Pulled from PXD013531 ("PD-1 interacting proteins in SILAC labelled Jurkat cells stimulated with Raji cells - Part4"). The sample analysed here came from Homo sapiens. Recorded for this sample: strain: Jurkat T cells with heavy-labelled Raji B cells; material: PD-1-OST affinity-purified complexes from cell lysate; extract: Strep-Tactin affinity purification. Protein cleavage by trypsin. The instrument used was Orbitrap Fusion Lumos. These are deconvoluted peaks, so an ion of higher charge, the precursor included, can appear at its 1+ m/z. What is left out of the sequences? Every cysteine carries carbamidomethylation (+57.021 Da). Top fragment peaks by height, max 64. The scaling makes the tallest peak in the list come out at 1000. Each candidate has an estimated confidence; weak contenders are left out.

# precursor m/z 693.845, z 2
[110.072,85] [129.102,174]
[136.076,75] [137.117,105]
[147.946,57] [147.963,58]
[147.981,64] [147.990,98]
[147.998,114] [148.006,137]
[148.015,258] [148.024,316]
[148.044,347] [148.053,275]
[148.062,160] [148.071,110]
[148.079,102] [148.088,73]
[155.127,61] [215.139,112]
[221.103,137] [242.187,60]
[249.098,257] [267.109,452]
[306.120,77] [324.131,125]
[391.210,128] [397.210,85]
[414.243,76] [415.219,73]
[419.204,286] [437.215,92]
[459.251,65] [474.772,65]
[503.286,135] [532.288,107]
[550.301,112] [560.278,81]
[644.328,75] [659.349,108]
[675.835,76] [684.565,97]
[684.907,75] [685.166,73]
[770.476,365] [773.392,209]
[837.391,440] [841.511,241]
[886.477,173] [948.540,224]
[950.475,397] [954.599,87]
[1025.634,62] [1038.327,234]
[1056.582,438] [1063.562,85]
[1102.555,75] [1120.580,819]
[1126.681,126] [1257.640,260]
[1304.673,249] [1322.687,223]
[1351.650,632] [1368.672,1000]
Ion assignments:
m/z 110.072: imm. H
m/z 137.117: y1-H2O
m/z 155.127: y1
m/z 249.098: b2-H2O
m/z 267.109: b2
m/z 306.120: b3-H2O
m/z 324.131: b3
m/z 414.243: y4
m/z 419.204: y7 2+
m/z 437.215: b4
m/z 532.288: y9 2+
m/z 550.301: b5
m/z 773.392: y7-CH4SO
m/z 837.391: y7
m/z 886.477: y8-CH4SO
m/z 950.475: y8
m/z 1056.582: y10-CH4SO
m/z 1063.562: y9
m/z 1120.580: y10
m/z 1257.640: y11
Assignment: EHGLIFM(+15.99)ETSAK(+8.01)
Confidence: 99%
Also possible: none
Modified residues: oxidation on M7 and a heavy SILAC label on K12 | Elemental formula: C54[13C]6H95N13[15N]2O20S | Calculated monoisotopic mass: 1385.6741 Da | Cleavages seen: 7 of 11 | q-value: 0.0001